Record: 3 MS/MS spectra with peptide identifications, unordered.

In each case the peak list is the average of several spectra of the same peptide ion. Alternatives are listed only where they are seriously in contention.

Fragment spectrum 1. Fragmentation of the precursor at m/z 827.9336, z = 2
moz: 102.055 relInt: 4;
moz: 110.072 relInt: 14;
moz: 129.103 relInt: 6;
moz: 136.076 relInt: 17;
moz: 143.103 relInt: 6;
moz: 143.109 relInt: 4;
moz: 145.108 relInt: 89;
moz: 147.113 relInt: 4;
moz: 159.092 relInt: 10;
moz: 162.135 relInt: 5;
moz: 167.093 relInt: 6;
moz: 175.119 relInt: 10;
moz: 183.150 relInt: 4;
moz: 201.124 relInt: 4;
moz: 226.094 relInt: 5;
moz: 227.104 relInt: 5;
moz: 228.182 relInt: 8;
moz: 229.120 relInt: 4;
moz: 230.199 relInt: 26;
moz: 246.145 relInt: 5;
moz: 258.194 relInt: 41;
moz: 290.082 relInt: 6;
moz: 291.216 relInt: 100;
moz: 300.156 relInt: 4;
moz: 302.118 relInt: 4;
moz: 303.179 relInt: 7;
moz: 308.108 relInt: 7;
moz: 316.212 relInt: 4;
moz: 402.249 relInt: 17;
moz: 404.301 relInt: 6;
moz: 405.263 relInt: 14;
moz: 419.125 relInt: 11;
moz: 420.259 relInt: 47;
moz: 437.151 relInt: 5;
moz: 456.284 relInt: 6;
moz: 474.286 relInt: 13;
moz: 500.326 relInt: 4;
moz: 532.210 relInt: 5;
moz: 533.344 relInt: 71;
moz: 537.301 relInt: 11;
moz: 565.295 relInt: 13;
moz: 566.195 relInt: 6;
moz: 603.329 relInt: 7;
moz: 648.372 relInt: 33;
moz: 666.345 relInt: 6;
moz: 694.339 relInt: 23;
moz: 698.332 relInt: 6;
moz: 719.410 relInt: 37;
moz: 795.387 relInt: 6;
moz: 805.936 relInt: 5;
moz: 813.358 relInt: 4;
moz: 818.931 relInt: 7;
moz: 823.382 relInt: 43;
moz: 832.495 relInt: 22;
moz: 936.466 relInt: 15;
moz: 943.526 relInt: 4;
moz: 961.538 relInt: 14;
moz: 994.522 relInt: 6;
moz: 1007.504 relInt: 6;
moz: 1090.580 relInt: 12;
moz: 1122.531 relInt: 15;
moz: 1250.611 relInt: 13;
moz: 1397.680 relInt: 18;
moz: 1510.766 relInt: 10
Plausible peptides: {"[iTRAQ4plex]-IFC[Carbamidomethyl]EELADIEK[iTRAQ4plex]": "99%"}
Modified residues: an iTRAQ 4-plex tag on the N-terminus, carbamidomethylation on C3 and an iTRAQ 4-plex tag on K11 | Share of listed intensity explained: 80% | Bond coverage: 10 of 10
Annotated peaks:
moz: 102.055 relInt: 4 ion: Imm-E;
moz: 110.072 relInt: 14 ion: ?;
moz: 129.103 relInt: 6 ion: ?;
moz: 136.076 relInt: 17 ion: ?;
moz: 143.103 relInt: 6 ion: ?;
moz: 143.109 relInt: 4 ion: ?;
moz: 145.108 relInt: 89 ion: whole tag;
moz: 147.113 relInt: 4 ion: ?;
moz: 159.092 relInt: 10 ion: ?;
moz: 162.135 relInt: 5 ion: ?;
moz: 167.093 relInt: 6 ion: ?;
moz: 175.119 relInt: 10 ion: ?;
moz: 183.150 relInt: 4 ion: ?;
moz: 201.124 relInt: 4 ion: int DI-CO;
moz: 226.094 relInt: 5 ion: ?;
moz: 227.104 relInt: 5 ion: ?;
moz: 228.182 relInt: 8 ion: ?;
moz: 229.120 relInt: 4 ion: int DI;
moz: 230.199 relInt: 26 ion: a1;
moz: 246.145 relInt: 5 ion: ?;
moz: 258.194 relInt: 41 ion: b1;
moz: 290.082 relInt: 6 ion: int C[Carbamidomethyl]E;
moz: 291.216 relInt: 100 ion: y1;
moz: 300.156 relInt: 4 ion: int LAD;
moz: 302.118 relInt: 4 ion: ?;
moz: 303.179 relInt: 7 ion: ?;
moz: 308.108 relInt: 7 ion: int FC[Carbamidomethyl];
moz: 316.212 relInt: 4 ion: ?;
moz: 402.249 relInt: 17 ion: y2-H2O;
moz: 404.301 relInt: 6 ion: ?;
moz: 405.263 relInt: 14 ion: b2;
moz: 419.125 relInt: 11 ion: int C[Carbamidomethyl]EE;
moz: 420.259 relInt: 47 ion: y2;
moz: 437.151 relInt: 5 ion: int FC[Carbamidomethyl]E;
moz: 456.284 relInt: 6 ion: ?;
moz: 474.286 relInt: 13 ion: ?;
moz: 500.326 relInt: 4 ion: ?;
moz: 532.210 relInt: 5 ion: int C[Carbamidomethyl]EEL;
moz: 533.344 relInt: 71 ion: y3;
moz: 537.301 relInt: 11 ion: a3;
moz: 565.295 relInt: 13 ion: b3;
moz: 566.195 relInt: 6 ion: int FC[Carbamidomethyl]EE;
moz: 603.329 relInt: 7 ion: ?;
moz: 648.372 relInt: 33 ion: y4;
moz: 666.345 relInt: 6 ion: a4;
moz: 694.339 relInt: 23 ion: b4;
moz: 698.332 relInt: 6 ion: ?;
moz: 719.410 relInt: 37 ion: y5;
moz: 795.387 relInt: 6 ion: a5;
moz: 805.936 relInt: 5 ion: ?;
moz: 813.358 relInt: 4 ion: ?;
moz: 818.931 relInt: 7 ion: precursor-H2O^2+;
moz: 823.382 relInt: 43 ion: b5;
moz: 832.495 relInt: 22 ion: y6;
moz: 936.466 relInt: 15 ion: b6;
moz: 943.526 relInt: 4 ion: y7-H2O;
moz: 961.538 relInt: 14 ion: y7;
moz: 994.522 relInt: 6 ion: ?;
moz: 1007.504 relInt: 6 ion: b7;
moz: 1090.580 relInt: 12 ion: y8;
moz: 1122.531 relInt: 15 ion: b8;
moz: 1250.611 relInt: 13 ion: y9;
moz: 1397.680 relInt: 18 ion: y10;
moz: 1510.766 relInt: 10 ion: ?

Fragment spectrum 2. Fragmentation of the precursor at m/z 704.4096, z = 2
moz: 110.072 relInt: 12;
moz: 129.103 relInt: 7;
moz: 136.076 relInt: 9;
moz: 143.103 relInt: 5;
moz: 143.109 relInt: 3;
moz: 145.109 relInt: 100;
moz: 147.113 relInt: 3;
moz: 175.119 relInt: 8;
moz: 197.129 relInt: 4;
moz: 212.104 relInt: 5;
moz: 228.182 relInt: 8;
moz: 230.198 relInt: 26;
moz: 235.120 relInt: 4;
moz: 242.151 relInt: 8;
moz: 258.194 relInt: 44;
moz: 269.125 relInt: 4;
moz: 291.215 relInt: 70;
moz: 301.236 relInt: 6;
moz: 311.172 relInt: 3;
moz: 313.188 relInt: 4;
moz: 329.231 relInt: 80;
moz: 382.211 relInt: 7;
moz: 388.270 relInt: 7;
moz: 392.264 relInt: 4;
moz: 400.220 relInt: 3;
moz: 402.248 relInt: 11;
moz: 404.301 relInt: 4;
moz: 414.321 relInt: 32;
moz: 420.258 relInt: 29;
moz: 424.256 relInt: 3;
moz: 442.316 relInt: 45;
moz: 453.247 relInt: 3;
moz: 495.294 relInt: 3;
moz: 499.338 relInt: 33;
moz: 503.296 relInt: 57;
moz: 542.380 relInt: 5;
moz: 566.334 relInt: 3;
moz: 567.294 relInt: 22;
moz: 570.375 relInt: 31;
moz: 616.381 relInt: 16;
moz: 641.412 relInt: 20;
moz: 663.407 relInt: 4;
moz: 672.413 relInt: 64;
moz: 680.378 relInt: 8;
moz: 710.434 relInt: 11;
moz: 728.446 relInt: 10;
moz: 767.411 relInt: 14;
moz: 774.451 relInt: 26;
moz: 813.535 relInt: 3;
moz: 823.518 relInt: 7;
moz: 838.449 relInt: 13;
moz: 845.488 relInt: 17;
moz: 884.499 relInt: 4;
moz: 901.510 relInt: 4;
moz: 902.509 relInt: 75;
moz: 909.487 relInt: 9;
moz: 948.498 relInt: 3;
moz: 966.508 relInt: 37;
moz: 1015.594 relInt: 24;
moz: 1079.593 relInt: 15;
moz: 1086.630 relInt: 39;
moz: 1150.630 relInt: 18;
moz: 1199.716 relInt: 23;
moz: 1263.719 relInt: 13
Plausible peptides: {"[iTRAQ4plex]-IAIGAASIM[Oxidation]EK[iTRAQ4plex]": "99%"}
Modified residues: an iTRAQ 4-plex tag on the N-terminus, oxidation on M9 and an iTRAQ 4-plex tag on K11 | Share of listed intensity explained: 86% | Bond coverage: 10 of 10
Annotated peaks:
moz: 110.072 relInt: 12 ion: ?;
moz: 129.103 relInt: 7 ion: ?;
moz: 136.076 relInt: 9 ion: ?;
moz: 143.103 relInt: 5 ion: ?;
moz: 143.109 relInt: 3 ion: ?;
moz: 145.109 relInt: 100 ion: whole tag;
moz: 147.113 relInt: 3 ion: ?;
moz: 175.119 relInt: 8 ion: ?;
moz: 197.129 relInt: 4 ion: ?;
moz: 212.104 relInt: 5 ion: ?;
moz: 228.182 relInt: 8 ion: ?;
moz: 230.198 relInt: 26 ion: a1;
moz: 235.120 relInt: 4 ion: ?;
moz: 242.151 relInt: 8 ion: int AIG;
moz: 258.194 relInt: 44 ion: b1;
moz: 269.125 relInt: 4 ion: ?;
moz: 291.215 relInt: 70 ion: y1;
moz: 301.236 relInt: 6 ion: a2;
moz: 311.172 relInt: 3 ion: ?;
moz: 313.188 relInt: 4 ion: int AIGA;
moz: 329.231 relInt: 80 ion: b2;
moz: 382.211 relInt: 7 ion: ?;
moz: 388.270 relInt: 7 ion: ?;
moz: 392.264 relInt: 4 ion: ?;
moz: 400.220 relInt: 3 ion: ?;
moz: 402.248 relInt: 11 ion: y2-H2O;
moz: 404.301 relInt: 4 ion: ?;
moz: 414.321 relInt: 32 ion: a3;
moz: 420.258 relInt: 29 ion: y2;
moz: 424.256 relInt: 3 ion: ?;
moz: 442.316 relInt: 45 ion: b3;
moz: 453.247 relInt: 3 ion: ?;
moz: 495.294 relInt: 3 ion: ?;
moz: 499.338 relInt: 33 ion: b4;
moz: 503.296 relInt: 57 ion: y3-CH4SO;
moz: 542.380 relInt: 5 ion: a5;
moz: 566.334 relInt: 3 ion: ?;
moz: 567.294 relInt: 22 ion: y3;
moz: 570.375 relInt: 31 ion: b5;
moz: 616.381 relInt: 16 ion: y4-CH4SO;
moz: 641.412 relInt: 20 ion: b6;
moz: 663.407 relInt: 4 ion: ?;
moz: 672.413 relInt: 64 ion: precursor-CH4SO^2+;
moz: 680.378 relInt: 8 ion: y4;
moz: 710.434 relInt: 11 ion: b7-H2O;
moz: 728.446 relInt: 10 ion: b7;
moz: 767.411 relInt: 14 ion: y5;
moz: 774.451 relInt: 26 ion: y6-CH4SO;
moz: 813.535 relInt: 3 ion: ?;
moz: 823.518 relInt: 7 ion: b8-H2O;
moz: 838.449 relInt: 13 ion: y6;
moz: 845.488 relInt: 17 ion: y7-CH4SO;
moz: 884.499 relInt: 4 ion: ?;
moz: 901.510 relInt: 4 ion: ?;
moz: 902.509 relInt: 75 ion: y8-CH4SO;
moz: 909.487 relInt: 9 ion: y7;
moz: 948.498 relInt: 3 ion: y8-H2O;
moz: 966.508 relInt: 37 ion: y8;
moz: 1015.594 relInt: 24 ion: y9-CH4SO;
moz: 1079.593 relInt: 15 ion: y9;
moz: 1086.630 relInt: 39 ion: y10-CH4SO;
moz: 1150.630 relInt: 18 ion: y10;
moz: 1199.716 relInt: 23 ion: ?;
moz: 1263.719 relInt: 13 ion: ?

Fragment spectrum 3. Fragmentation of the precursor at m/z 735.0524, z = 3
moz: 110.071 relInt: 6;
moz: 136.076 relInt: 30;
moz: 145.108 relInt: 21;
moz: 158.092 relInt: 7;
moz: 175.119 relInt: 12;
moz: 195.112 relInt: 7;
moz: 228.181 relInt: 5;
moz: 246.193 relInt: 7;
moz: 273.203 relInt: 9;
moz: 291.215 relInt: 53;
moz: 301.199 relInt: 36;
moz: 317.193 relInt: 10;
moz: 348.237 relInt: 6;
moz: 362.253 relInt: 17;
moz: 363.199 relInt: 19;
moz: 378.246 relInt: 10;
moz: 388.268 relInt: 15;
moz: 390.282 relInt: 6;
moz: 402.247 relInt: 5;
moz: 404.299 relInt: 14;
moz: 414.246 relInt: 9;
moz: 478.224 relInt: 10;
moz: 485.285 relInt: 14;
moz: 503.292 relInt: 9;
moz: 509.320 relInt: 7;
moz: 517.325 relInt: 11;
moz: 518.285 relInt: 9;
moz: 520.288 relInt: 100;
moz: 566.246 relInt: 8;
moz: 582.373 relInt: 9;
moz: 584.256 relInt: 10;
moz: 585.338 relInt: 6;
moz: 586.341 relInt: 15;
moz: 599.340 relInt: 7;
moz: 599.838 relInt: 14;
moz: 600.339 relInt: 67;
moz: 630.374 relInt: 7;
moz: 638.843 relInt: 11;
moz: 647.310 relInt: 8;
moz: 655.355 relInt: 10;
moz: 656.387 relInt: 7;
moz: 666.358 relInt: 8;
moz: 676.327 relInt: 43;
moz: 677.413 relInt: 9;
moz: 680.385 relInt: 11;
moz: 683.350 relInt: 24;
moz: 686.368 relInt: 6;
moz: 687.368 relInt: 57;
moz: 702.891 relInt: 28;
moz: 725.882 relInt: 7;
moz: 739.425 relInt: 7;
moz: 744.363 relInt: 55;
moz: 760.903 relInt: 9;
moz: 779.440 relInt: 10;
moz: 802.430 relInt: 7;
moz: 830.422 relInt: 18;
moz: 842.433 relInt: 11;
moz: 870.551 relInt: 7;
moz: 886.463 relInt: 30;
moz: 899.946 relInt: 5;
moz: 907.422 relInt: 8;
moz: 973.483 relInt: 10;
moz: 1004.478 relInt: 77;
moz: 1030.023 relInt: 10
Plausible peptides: {"[iTRAQ4plex]-LFDYFPK[iTRAQ4plex]PYPNSEAAR": "99%"}
Modified residues: an iTRAQ 4-plex tag on the N-terminus and an iTRAQ 4-plex tag on K7 | Share of listed intensity explained: 53% | Bond coverage: 12 of 15
Annotated peaks:
moz: 110.071 relInt: 6 ion: ?;
moz: 136.076 relInt: 30 ion: Imm-Y;
moz: 145.108 relInt: 21 ion: whole tag;
moz: 158.092 relInt: 7 ion: y1-NH3;
moz: 175.119 relInt: 12 ion: y1;
moz: 195.112 relInt: 7 ion: ?;
moz: 228.181 relInt: 5 ion: ?;
moz: 246.193 relInt: 7 ion: ?;
moz: 273.203 relInt: 9 ion: ?;
moz: 291.215 relInt: 53 ion: ?;
moz: 301.199 relInt: 36 ion: ?;
moz: 317.193 relInt: 10 ion: y3;
moz: 348.237 relInt: 6 ion: ?;
moz: 362.253 relInt: 17 ion: ?;
moz: 363.199 relInt: 19 ion: ?;
moz: 378.246 relInt: 10 ion: ?;
moz: 388.268 relInt: 15 ion: ?;
moz: 390.282 relInt: 6 ion: ?;
moz: 402.247 relInt: 5 ion: ?;
moz: 404.299 relInt: 14 ion: ?;
moz: 414.246 relInt: 9 ion: ?;
moz: 478.224 relInt: 10 ion: ?;
moz: 485.285 relInt: 14 ion: ?;
moz: 503.292 relInt: 9 ion: ?;
moz: 509.320 relInt: 7 ion: ?;
moz: 517.325 relInt: 11 ion: int FPK[iTRAQ4plex];
moz: 518.285 relInt: 9 ion: ?;
moz: 520.288 relInt: 100 ion: b3;
moz: 566.246 relInt: 8 ion: ?;
moz: 582.373 relInt: 9 ion: ?;
moz: 584.256 relInt: 10 ion: ?;
moz: 585.338 relInt: 6 ion: ?;
moz: 586.341 relInt: 15 ion: ?;
moz: 599.340 relInt: 7 ion: ?;
moz: 599.838 relInt: 14 ion: ?;
moz: 600.339 relInt: 67 ion: b7^2+;
moz: 630.374 relInt: 7 ion: int PK[iTRAQ4plex]PY;
moz: 638.843 relInt: 11 ion: y10^2+;
moz: 647.310 relInt: 8 ion: y6;
moz: 655.355 relInt: 10 ion: a4;
moz: 656.387 relInt: 7 ion: ?;
moz: 666.358 relInt: 8 ion: ?;
moz: 676.327 relInt: 43 ion: ?;
moz: 677.413 relInt: 9 ion: ?;
moz: 680.385 relInt: 11 ion: int YFPK[iTRAQ4plex];
moz: 683.350 relInt: 24 ion: b4;
moz: 686.368 relInt: 6 ion: ?;
moz: 687.368 relInt: 57 ion: y11^2+;
moz: 702.891 relInt: 28 ion: ?;
moz: 725.882 relInt: 7 ion: ?;
moz: 739.425 relInt: 7 ion: ?;
moz: 744.363 relInt: 55 ion: y7;
moz: 760.903 relInt: 9 ion: y12^2+;
moz: 779.440 relInt: 10 ion: ?;
moz: 802.430 relInt: 7 ion: a5;
moz: 830.422 relInt: 18 ion: b5;
moz: 842.433 relInt: 11 ion: y13^2+;
moz: 870.551 relInt: 7 ion: ?;
moz: 886.463 relInt: 30 ion: ?;
moz: 899.946 relInt: 5 ion: y14^2+;
moz: 907.422 relInt: 8 ion: y8;
moz: 973.483 relInt: 10 ion: y15^2+;
moz: 1004.478 relInt: 77 ion: y9;
moz: 1030.023 relInt: 10 ion: ?

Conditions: The sample analysed here came from Plasmodium falciparum. Fragment ions were generated by HCD.